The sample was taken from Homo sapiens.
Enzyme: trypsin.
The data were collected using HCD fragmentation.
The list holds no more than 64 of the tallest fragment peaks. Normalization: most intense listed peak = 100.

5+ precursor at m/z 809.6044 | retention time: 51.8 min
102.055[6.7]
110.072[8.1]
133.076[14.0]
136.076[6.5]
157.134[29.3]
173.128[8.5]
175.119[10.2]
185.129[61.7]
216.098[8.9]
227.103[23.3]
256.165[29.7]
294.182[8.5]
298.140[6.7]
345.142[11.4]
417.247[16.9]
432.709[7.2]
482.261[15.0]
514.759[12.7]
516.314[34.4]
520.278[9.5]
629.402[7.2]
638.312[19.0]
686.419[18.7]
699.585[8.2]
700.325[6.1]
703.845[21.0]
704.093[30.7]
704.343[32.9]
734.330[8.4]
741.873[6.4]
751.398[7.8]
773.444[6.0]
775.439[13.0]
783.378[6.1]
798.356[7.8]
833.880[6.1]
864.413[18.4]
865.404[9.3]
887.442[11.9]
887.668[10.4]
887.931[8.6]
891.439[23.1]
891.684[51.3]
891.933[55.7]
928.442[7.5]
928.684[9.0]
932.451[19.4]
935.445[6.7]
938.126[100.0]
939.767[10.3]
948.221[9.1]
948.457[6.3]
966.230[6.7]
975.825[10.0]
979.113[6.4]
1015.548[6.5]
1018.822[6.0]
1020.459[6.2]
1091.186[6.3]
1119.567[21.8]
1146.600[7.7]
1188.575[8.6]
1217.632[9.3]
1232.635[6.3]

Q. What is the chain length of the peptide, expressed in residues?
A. Its length is 37 residues.

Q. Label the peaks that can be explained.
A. 175.119 y1, 417.247 y3, 516.314 y4, 629.402 y5, 686.419 y6, 773.444 y7, 1015.548 y9, 1146.600 y10, 1217.632 y11, 741.873 y13++, 751.398 y20+++, 938.126 y25+++, 975.825 y26+++, 1018.822 y27+++, 185.129 b2, 256.165 b3, 482.261 b5, 775.439 b8, 1119.567 b11, 1232.635 b12, 1091.186 b30+++, 157.134 a2, 216.098 int SQ, 227.103 int PE, 294.182 int PPV, 298.140 int APE, 345.142 int SQE, 520.278 int PEPPV, 638.312 int PPVSQE, 102.055 immonium E, 110.072 immonium H

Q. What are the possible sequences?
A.
1. ALAPEPPVSQELPC[Carbamidomethyl]SSEGSRENLLHQAMQNSGIVLER, confident, 99%

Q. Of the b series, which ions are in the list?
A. b2, b3, b5, b8, b11, b12 and b30.

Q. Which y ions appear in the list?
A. y1, y3, y4, y5, y6, y7, y9, y10, y11, y13, y20, y25, y26 and y27.